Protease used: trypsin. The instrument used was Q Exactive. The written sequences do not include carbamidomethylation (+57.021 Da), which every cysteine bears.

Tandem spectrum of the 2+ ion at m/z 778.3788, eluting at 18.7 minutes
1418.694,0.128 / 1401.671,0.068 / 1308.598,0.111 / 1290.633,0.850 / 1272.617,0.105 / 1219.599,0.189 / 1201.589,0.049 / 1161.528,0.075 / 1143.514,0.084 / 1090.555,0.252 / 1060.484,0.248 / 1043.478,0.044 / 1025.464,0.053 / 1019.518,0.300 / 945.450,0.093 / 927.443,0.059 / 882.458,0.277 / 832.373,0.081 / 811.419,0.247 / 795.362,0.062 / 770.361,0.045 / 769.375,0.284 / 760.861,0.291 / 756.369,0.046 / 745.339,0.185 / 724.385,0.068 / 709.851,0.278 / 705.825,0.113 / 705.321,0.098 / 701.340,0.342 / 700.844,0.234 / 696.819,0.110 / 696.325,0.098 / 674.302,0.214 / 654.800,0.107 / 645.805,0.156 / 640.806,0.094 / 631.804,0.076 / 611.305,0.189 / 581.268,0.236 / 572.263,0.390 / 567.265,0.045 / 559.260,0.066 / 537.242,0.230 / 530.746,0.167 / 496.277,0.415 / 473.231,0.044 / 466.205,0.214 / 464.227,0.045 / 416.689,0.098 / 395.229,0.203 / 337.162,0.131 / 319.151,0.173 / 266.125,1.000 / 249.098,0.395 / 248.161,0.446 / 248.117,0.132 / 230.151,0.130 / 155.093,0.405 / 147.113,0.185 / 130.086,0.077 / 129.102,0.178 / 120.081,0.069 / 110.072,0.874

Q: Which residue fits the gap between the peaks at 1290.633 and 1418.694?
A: The residue matching the gap of 128.061 is glutamine (Q), residue mass 128.059.

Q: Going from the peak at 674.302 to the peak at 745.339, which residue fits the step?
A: Gap 71.037: alanine (A), residue mass 71.037.

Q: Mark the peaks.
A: 110.072 is immonium H, 120.081 is immonium F, 129.102 is y1-H2O, 130.086 is y1-NH3, 147.113 is y1, 230.151 is y2-H2O, 248.117 is b2-H2O, 248.161 is y2, 249.098 is b2-NH3, 266.125 is b2, 319.151 is b3-H2O, 337.162 is b3, 395.229 is y3, 416.689 is b8²⁺, 464.227 is b9-H2O²⁺, 466.205 is b4, 473.231 is b9²⁺, 496.277 is y4, 530.746 is b10²⁺, 537.242 is b5, 572.263 is b11-H2O²⁺, 581.268 is b11²⁺, 611.305 is y5, 654.800 is b12²⁺, 674.302 is b6, 696.325 is b13-H2O²⁺, 696.819 is b13-NH3²⁺, 700.844 is y13-H2O²⁺, 701.340 is y13-NH3²⁺, 705.321 is b13²⁺, 705.825 is b13²⁺ M+1, 709.851 is y13²⁺, 724.385 is y6, 745.339 is b7, 769.375 is precursor-H2O²⁺, 811.419 is y7, 832.373 is b8, 882.458 is y8, 927.443 is b9-H2O, 945.450 is b9, 1019.518 is y9, 1060.484 is b10, 1090.555 is y10, 1143.514 is b11-H2O, 1161.528 is b11, 1201.589 is y11-H2O, 1219.599 is y11, 1272.617 is y12-H2O, 1290.633 is y12, 1308.598 is b12, 1401.671 is y13-NH3, 1418.694 is y13

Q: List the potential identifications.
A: HQAEAHASIDTFTK 99%

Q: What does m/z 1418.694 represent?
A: mz=1418.694; ion=y13; description=the last 13 residues (QAEAHASIDTFTK), charge 1+

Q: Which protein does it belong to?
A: Transcription termination/antitermination protein NusA (nusA, A0A6L9JKR9), residues 355 to 368.

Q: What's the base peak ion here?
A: m/z 266.125 = b2; the first 2 residues (HQ), charge 1+.

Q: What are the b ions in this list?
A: b2, b3, b4, b5, b6, b7, b8, b9, b10, b11, b12 and b13.